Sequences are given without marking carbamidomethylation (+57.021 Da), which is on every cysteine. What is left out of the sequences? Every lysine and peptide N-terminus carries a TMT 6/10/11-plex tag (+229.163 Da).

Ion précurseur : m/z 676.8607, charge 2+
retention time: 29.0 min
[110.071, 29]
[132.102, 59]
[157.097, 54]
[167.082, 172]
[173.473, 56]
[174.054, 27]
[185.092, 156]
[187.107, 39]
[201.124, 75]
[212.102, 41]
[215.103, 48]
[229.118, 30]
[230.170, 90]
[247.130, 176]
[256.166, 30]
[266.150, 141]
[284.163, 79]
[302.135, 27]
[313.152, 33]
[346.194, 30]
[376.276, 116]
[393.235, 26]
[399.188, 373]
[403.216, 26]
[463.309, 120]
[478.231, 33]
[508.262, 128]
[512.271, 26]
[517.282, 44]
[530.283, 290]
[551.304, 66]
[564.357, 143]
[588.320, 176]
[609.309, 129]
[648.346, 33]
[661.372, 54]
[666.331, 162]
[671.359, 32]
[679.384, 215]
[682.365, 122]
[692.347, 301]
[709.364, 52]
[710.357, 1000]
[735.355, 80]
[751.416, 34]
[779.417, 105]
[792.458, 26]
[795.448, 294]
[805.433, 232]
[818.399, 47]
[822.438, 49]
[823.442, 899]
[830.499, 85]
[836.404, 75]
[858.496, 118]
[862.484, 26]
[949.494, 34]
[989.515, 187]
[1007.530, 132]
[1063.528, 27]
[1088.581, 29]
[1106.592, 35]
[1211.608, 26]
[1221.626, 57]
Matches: {"YDTTIPSVDI": "99%"}
Mods: only the fixed ones
Intensity explained: 70%
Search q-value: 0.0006
Taxon: Chlamydomonas reinhardtii
Measured neutral mass: 1351.707 Da
Cleavage: one end was not made by the enzyme
Order not shown by the fragments: P6-S7
Identified fragments:
132.102,y1+
157.097,internal PS-CO
167.082,internal PS-H2O
185.092,internal PS
187.107,internal SV
215.103,internal VD
229.118,y2-H2O+
230.170,cleaved tag
247.130,y2+
266.150,internal PSV-H2O
284.163,internal PSV
302.135,internal SVD
346.194,y3+
393.235,b1+
399.188,internal PSVD
508.262,b2+
512.271,y5-H2O+
530.283,y5+
609.309,b3+
682.365,a4+
692.347,b4-H2O+
710.357,b4+
795.448,a5+
805.433,b5-H2O+
823.442,b5+
989.515,b7-H2O+
1007.530,b7+
1088.581,b8-H2O+
1106.592,b8+
1221.626,b9+

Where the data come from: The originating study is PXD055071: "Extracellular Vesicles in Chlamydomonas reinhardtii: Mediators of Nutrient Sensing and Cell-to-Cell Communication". organism=Chlamydomonas reinhardtii. Sample details: material: extracellular vesicles from culture medium. Proteins were cut into peptides with trypsin. Fragment spectra were generated by HCD and measured on Orbitrap Fusion.